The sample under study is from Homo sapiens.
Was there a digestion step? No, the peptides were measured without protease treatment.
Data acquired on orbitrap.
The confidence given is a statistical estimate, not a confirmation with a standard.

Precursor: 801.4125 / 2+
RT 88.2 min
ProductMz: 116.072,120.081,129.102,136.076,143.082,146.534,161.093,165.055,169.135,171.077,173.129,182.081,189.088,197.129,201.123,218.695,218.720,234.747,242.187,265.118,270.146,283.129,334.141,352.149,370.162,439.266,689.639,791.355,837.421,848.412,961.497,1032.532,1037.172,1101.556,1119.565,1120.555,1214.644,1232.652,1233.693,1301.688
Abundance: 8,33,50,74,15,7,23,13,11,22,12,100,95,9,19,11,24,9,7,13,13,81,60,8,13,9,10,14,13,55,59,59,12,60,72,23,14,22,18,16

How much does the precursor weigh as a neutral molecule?
(m/z − 1.00728) × 2 = 1600.810 Da.

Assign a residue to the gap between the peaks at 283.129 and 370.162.
Observed difference: 87.033. Matching residue: serine (S). Residue mass: 87.032.

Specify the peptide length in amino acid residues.
14 amino acid residues.

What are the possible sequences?
KLQSFEDLASISTY (99%)

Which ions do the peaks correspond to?
mz,ion
182.08,y(1) +Y
283.13,y(2) +T
370.16,y(3) +S
242.19,b(2) +KL
848.41,b(7)
961.50,b(8) +L
1032.53,b(9) +A
1119.57,b(10) +S
1232.65,b(11) +I
265.12,y(2)-H2O
352.15,y(3)-H2O
439.27,b(4)-H2O
1101.56,b(10)-H2O
1214.64,b(11)-H2O
161.09,ST-CO internal
171.08,ST-H2O internal
173.13,SI-CO internal
189.09,ST internal
201.12,SI internal
120.08,immonium F
136.08,immonium Y

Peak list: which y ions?
y1, y2 and y3.

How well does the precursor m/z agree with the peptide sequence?
Error in ppm: +7.5 (calculated m/z 801.4065).

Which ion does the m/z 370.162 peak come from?
Peak m/z 370.162 -> y(3): the last 3 residues (STY), charge 1+.